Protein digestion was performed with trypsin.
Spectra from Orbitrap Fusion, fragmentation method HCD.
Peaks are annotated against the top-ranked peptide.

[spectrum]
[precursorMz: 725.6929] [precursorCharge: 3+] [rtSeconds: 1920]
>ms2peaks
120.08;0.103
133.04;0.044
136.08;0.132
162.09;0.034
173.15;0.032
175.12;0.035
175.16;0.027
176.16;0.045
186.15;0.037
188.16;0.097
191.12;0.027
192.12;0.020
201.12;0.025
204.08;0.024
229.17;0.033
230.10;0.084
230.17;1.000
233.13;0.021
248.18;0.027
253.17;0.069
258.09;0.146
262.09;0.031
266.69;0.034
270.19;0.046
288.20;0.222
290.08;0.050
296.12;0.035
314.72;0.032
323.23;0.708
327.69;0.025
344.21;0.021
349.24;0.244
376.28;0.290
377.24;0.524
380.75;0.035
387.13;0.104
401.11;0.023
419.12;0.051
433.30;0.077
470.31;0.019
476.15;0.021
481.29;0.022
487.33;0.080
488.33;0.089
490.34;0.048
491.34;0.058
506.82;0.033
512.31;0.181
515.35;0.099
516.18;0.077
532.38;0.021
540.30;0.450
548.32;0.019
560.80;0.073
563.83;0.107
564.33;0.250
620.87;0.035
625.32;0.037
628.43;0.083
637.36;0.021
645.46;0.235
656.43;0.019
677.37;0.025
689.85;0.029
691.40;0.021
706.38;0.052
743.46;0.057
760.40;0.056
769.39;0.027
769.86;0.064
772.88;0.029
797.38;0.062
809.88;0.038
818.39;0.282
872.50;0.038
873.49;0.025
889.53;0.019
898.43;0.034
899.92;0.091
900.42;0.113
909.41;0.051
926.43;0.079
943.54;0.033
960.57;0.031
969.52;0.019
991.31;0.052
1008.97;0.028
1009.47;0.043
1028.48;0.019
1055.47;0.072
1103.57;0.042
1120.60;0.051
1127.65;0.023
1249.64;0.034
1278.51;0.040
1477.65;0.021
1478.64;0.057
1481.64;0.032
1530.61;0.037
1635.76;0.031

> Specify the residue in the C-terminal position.
Lysine, symbol K.

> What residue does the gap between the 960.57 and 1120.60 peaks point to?
The gap equals 160.03 and corresponds to cysteine (C) with carbamidomethylation, which has a residue mass of 160.03.

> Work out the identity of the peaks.
376.28 y1+ +K[+229.1629], 532.38 y2+ +R, 266.69 y2++, 645.46 y3+ +I, 323.23 y3++, 380.75 y4++ +D, 889.53 y5+ +E, 960.57 y6+ +A, 1120.60 y7+ +C[+57.0215], 560.80 y7++, 1249.64 y8+ +E, 625.32 y8++, 689.85 y9++ +E, 769.86 y10++ +C[+57.0215], 1635.76 y11+ +P, 818.39 y11++, 899.92 y12++ +Y, 377.24 b1+ +[+229.1629]-F, 540.30 b2+ +Y, 637.36 b3+ +P, 797.38 b4+ +C[+57.0215], 926.43 b5+ +E, 1055.47 b6+ +E, 1530.61 b10+, 515.35 y2-NH3+, 628.43 y3-NH3+, 314.72 y3-NH3++, 743.46 y4-NH3+, 872.50 y5-NH3+, 943.54 y6-NH3+, 1103.57 y7-NH3+, 809.88 y11-NH3++, 349.24 a1+, 512.31 a2+, 769.39 a4+, 898.43 a5+, 230.10 internal PC[+57.0215]-CO, 258.09 internal PC[+57.0215], 262.09 internal C[+57.0215]E-CO, 270.19 internal IR, 290.08 internal C[+57.0215]E, 387.13 internal PC[+57.0215]E, 401.11 internal C[+57.0215]EE-H2O, 419.12 internal C[+57.0215]EE, 476.15 internal C[+57.0215]AED, 516.18 internal PC[+57.0215]EE, 120.08 immonium F, 133.04 immonium C(cam), 136.08 immonium Y, 230.17 cleaved tag, 900.42 y12++ M+1

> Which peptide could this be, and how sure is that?
[+229.1629]-FYPC[+57.0215]EEC[+57.0215]AEDIRK[+229.1629] (prob. 99%)

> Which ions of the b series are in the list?
b1, b2, b3, b4, b5, b6 and b10.

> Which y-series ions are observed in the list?
y1, y2, y3, y4, y5, y6, y7, y8, y9, y10, y11 and y12.

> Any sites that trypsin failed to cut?
Missed cleavages: 1; C-terminal to R12.